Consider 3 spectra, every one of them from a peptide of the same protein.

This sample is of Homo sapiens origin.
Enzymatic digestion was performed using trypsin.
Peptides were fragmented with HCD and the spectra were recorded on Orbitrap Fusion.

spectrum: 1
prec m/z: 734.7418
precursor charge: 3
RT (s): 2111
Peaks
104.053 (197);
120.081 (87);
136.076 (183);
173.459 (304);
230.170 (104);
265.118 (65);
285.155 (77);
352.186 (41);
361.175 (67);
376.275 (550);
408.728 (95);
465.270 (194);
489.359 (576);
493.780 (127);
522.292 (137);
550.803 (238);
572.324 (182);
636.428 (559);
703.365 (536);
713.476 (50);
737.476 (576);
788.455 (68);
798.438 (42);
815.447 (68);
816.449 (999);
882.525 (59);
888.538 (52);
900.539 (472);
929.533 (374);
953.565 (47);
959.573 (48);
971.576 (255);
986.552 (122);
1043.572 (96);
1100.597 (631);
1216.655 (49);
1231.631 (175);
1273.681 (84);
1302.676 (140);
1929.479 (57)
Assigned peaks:
376.28 y1 +K[+229.1629]
489.36 y2 +L
636.43 y3 +F
737.48 y4 +T
900.54 y5 +Y
971.58 y6 +A
1216.66 y9 +GGM
1273.68 y10 +G
572.32 b3 +[+229.1629]-VNE
703.37 b4 +M
816.45 b5 +I
929.53 b6 +I
986.55 b7 +G
1043.57 b8 +G
1100.60 b9 +G
1231.63 b10 +M
1302.68 b11 +A
882.53 y5-H2O
953.57 y6-H2O
798.44 b5-H2O
788.46 a5
265.12 int. YT
285.16 int. IGGG
104.05 immonium M
120.08 immonium F
136.08 immonium Y
230.17 intact tag
Top hit: [+229.1629]-VNEMIIGGGMAYTFLK[+229.1629]
Chance of being right: 99%
Could also be: nothing close

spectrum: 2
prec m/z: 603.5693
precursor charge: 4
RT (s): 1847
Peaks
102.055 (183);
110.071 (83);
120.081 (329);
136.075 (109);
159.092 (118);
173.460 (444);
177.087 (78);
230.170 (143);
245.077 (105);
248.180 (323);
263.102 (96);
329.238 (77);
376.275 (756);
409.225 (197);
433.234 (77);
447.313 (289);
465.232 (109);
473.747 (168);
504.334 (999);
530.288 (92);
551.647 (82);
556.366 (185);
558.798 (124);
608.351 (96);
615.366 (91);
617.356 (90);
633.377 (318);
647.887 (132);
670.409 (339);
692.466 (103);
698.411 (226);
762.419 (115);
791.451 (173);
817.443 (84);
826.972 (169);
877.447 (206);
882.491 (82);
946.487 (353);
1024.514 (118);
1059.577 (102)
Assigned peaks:
376.28 y1 +K[+229.1629]
447.31 y2 +A
504.33 y3 +G
633.38 y4 +E
762.42 y5 +E
877.45 y6 +D
1024.51 y7 +F
329.24 b1 +[+229.1629]-V
556.37 b3 +LN
670.41 b4 +N
817.44 b5 +M[+15.9949]
946.49 b6 +E
1059.58 b7 +I
615.37 y4-H2O
882.49 b6-CH4SO
245.08 int. DE
263.10 int. FD
102.06 immonium E
120.08 immonium F
230.17 intact tag
Top hit: [+229.1629]-VLNNM[+15.9949]EIGASLFDEEGAK[+229.1629]
Chance of being right: 99%
Could also be: nothing close

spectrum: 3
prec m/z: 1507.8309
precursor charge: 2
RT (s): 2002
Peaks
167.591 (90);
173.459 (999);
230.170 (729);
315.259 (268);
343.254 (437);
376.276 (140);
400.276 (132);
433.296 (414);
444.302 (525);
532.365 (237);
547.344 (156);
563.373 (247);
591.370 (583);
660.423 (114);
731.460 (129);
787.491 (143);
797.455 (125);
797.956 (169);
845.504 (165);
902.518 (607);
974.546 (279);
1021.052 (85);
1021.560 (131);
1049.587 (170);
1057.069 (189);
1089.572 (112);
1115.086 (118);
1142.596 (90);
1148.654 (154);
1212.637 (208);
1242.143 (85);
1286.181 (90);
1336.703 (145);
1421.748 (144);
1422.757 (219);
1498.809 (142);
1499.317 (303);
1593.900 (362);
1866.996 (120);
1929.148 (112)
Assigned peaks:
376.28 y1 +K[+229.1629]
433.30 y2 +G
532.37 y3 +V
660.42 y4 +Q
731.46 y5 +A
845.50 y6 +N
974.55 y7 +E
1089.57 y8 +D
1593.90 y10 +K[+229.1629]F
797.46 y10++
1867.00 y13 +TGD
1057.07 y15++ +FV
1212.64 y18++ +PVD
1286.18 y19++ +F
1336.70 y20++ +T
343.25 b1 +[+229.1629]-I
444.30 b2 +T
591.37 b3 +F
787.49 b5 +PV
902.52 b6 +D
1049.59 b7 +F
1148.65 b8 +V
1421.75 b11 +TGD
1021.05 b14++ +K[+229.1629]FD
1142.60 b16++ +EN
1242.14 b18++ +AQ
315.26 a1
563.37 a3
1498.81 precursor-H2O++
1499.32 precursor-NH3++
230.17 intact tag
797.96 y10++ isotope
1021.56 b14++ isotope
1422.76 b11 isotope
Top hit: [+229.1629]-ITFPVDFVTGDK[+229.1629]FDENAQVGK[+229.1629]
Chance of being right: 99%
Could also be: nothing close

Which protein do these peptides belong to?
Phosphoglycerate kinase 2 (PGK2, P07205).

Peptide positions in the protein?
VNEMIIGGGMAYTFLK (231-246), VLNNMEIGASLFDEEGAK (247-264), ITFPVDFVTGDKFDENAQVGK (280-300).

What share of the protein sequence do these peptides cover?
They account for 55 of the protein's 417 residues (13%).